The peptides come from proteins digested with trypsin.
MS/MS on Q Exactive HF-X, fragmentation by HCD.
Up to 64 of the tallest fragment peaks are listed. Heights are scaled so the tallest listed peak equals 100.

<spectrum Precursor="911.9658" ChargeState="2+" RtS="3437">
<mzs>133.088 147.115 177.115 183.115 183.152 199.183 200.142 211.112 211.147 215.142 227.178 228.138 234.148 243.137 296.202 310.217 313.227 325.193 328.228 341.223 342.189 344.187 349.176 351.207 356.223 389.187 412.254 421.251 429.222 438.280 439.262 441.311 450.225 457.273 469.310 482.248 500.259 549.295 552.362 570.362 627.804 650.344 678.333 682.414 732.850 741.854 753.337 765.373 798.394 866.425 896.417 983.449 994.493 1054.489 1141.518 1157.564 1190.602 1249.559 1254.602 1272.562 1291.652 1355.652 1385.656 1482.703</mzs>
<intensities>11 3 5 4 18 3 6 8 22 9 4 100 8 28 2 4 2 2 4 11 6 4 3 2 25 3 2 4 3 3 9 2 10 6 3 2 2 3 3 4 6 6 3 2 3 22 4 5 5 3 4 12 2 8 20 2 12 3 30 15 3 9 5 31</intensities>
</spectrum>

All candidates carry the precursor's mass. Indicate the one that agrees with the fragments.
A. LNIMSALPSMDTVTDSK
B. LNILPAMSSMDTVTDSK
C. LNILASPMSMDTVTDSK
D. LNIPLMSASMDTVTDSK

LNIPLMSASMDTVTDSK, listed as D.

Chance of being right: 0.99
Peak identities: 147.115 (y1+), 234.148 (y2+), 349.176 (y3+), 450.225 (y4+), 549.295 (y5+), 650.344 (y6+), 765.373 (y7+), 896.417 (y8+), 983.449 (y9+), 1054.489 (y10+), 1141.518 (y11+), 1272.562 (y12+), 1385.656 (y13+), 1482.703 (y14+), 741.854 (y14++), 798.394 (y15++), 228.138 (b2+), 341.223 (b3+), 438.280 (b4+), 732.850 (y14-H2O++), 211.112 (b2-NH3+), 421.251 (b4-NH3+), 200.142 (a2+), 313.227 (a3+), 183.152 (int(IP-CO)), 211.147 (int(IP)), 325.193 (int(NIP)), 342.189 (int(PLM)), 429.222 (int(PLMS)), 500.259 (int(PLMSA))
Likely interfering peptide: IELLTPYQINM(ox)DMVK, 2+, precursor 912.48. Ions: 243.137 (b2+), 356.223 (b3+), 469.310 (b4+), 570.362 (b5+), 753.337 (y6+), 866.425 (y7+), 1254.602 (y10+), 1355.652 (y11+)